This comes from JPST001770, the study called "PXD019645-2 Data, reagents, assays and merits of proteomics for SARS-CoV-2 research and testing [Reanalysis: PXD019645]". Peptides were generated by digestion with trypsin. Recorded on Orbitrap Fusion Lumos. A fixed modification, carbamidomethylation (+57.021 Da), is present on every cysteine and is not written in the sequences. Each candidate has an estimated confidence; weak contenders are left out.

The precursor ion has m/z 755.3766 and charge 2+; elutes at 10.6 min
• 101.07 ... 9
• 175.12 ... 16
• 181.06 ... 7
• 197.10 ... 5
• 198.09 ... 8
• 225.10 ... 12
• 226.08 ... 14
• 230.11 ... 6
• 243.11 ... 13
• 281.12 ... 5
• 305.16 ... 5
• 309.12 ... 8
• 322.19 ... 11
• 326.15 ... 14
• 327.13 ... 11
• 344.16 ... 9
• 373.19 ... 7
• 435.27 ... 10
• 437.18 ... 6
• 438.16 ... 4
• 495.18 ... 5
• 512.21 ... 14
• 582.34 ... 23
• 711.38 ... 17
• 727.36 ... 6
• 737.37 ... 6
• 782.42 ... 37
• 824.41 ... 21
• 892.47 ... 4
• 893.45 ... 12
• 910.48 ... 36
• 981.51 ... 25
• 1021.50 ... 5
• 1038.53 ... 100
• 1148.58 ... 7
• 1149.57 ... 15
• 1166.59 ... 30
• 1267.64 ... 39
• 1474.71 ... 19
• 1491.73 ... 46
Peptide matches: {"QNTQGAQAEFLFR": "99%"}
Molecular formula: C66H100N20O21 | Calculated monoisotopic mass: 1508.7372 Da | Precursor mass error: +1.0 ppm | Intensity explained: 76% | Backbone bonds with an ion: 11 of 12 | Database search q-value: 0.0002
Fragment matches:
175.12	y1
322.19	y2
435.27	y3
582.34	y4
711.38	y5
782.42	y6
910.48	y7
981.51	y8
1038.53	y9
1166.59	y10
1267.64	y11
243.11	b2
344.16	b3
305.16	y2-17
892.47	y7-18
893.45	y7-17
1021.50	y9-17
1148.58	y10-18
1149.57	y10-17
225.10	b2-18
226.08	b2-17
326.15	b3-18
327.13	b3-17
512.21	b5-17
101.07	a1
230.11	int TQ